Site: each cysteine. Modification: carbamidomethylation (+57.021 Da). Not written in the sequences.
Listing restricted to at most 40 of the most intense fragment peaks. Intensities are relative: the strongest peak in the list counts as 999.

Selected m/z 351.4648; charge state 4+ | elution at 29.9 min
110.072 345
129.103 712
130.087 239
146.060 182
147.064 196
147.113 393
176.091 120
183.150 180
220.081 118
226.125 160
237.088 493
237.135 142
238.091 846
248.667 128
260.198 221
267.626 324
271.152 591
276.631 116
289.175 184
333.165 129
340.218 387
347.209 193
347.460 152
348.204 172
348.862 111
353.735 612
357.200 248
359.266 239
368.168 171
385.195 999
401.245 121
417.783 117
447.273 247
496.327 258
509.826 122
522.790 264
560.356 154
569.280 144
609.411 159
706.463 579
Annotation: {"y1": 147.113, "y2": 260.198, "y3": 359.266, "y4": 496.327, "y4(2+)": 248.667, "y5": 609.411, "y6": 706.463, "y6(2+)": 353.735, "y7(2+)": 417.783, "y9(2+)": 509.826, "y9(3+)": 340.218, "b2": 271.152, "b3": 385.195, "b5": 569.280, "b9(2+)": 522.790, "b9(3+)": 348.862, "y1-H2O": 129.103, "y1-NH3": 130.087, "b3-NH3": 368.168, "b5-NH3(2+)": 276.631, "a3": 357.200, "prec-NH3(4+)": 347.209, "internal HV": 237.135, "internal PLH": 348.204, "internal PLHV": 447.273, "internal PLHVI": 560.356, "immonium H": 110.072, "prec-NH3(4+) isotope": 347.460}
Rank 1: RNNPSKPLHVIK
Conf.: 99%
Other possibilities: -
Modified residues: none
Error: +6.8 ppm
Share of listed intensity explained: 73%
Cleavages seen: 9 of 11

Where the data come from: The sample was obtained from Homo sapiens. Frag. method: HCD.